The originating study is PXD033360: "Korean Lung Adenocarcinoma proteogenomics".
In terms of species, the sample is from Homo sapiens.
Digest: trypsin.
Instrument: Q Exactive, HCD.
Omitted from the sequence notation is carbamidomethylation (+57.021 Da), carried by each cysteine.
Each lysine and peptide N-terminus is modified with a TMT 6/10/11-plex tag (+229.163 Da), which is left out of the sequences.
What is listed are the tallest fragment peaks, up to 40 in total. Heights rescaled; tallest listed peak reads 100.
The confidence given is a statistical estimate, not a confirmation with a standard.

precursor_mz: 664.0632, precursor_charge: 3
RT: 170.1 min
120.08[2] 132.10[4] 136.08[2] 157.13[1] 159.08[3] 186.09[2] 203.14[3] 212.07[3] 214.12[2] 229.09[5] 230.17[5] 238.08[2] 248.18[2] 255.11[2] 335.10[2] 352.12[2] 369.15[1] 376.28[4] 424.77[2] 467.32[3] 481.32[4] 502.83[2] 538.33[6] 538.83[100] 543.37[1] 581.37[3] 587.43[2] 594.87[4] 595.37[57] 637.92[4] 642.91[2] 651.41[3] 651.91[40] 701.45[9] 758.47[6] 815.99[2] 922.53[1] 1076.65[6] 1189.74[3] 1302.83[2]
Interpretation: KFGGIDILVNNASAI
Probability: 0.99
Close rivals: none
Mods: only the fixed ones
Calculated monoisotopic mass: 1989.1665 Da
Mass error: +0.7 ppm
Backbone bonds with an ion: 10 of 14
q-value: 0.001
Taxon: Homo sapiens
Neutral mass: 1989.168 Da
Termini: one end was not made by the enzyme
Residues the ladder does not order: F2-G4, N11-S13
Interpreted peaks: y1+ = 132.10, y2+ = 203.14, b1+ = 587.43, b4++ = 424.77, b5++ = 481.32, b6+ = 1076.65, b6++ = 538.83, b7+ = 1189.74, b7++ = 595.37, b8+ = 1302.83, b8++ = 651.91, b9++ = 701.45, b10++ = 758.47, b8-H2O++ = 642.91, internal AS = 159.08, internal NA = 186.09, internal VN = 214.12, internal NN = 229.09, imm(F) = 120.08, cleaved tag = 230.17